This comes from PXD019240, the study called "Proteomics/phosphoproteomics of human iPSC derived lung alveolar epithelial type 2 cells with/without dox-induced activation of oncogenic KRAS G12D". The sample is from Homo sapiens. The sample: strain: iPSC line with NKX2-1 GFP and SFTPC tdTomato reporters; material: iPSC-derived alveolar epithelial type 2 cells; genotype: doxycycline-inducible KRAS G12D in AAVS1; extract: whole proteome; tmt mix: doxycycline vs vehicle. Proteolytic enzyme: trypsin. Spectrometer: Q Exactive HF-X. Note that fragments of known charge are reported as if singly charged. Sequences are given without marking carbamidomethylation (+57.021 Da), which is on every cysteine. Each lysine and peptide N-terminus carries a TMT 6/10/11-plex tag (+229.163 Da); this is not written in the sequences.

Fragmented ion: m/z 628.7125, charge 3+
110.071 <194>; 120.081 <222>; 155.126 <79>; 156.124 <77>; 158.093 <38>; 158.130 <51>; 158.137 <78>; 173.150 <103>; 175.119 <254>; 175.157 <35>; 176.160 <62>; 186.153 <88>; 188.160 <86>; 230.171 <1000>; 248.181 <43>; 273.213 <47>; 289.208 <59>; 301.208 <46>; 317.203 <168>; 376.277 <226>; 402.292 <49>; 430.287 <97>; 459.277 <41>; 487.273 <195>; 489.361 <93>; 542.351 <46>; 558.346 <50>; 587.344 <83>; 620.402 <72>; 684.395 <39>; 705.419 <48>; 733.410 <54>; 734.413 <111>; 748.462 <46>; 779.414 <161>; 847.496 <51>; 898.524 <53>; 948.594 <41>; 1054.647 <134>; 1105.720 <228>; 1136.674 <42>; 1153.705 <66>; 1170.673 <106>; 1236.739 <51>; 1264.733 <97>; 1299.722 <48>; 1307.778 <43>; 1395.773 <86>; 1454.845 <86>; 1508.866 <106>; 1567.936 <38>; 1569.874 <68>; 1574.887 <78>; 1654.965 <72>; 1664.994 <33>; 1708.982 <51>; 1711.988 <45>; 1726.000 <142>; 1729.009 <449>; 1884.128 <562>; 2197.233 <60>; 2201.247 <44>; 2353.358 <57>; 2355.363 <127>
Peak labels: 376.28 -> y1, 489.36 -> y2, 620.40 -> y3, 748.46 -> y4, 1105.72 -> y5, 1307.78 -> y7, 1454.85 -> y8, 1567.94 -> y9, 317.20 -> b1, 430.29 -> b2, 779.41 -> b5, 1136.67 -> b6, 1264.73 -> b7, 1395.77 -> b8, 1508.87 -> b9, 289.21 -> a1, 402.29 -> a2, 1236.74 -> a7, 1884.13 -> prec, 120.08 -> imm. F, 230.17 -> tag ion
Putative IDs:
* SLFSDKQMIK (confidence 99%)
Formula: C77[13C]12H149N16[15N]3O22S
Calculated mass: 1883.1159 Da
Precursor error: -0.1 ppm
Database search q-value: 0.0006
Source protein: DNA replication licensing factor MCM4 (MCM4, P33991)
Residues: 344-353
Species: Homo sapiens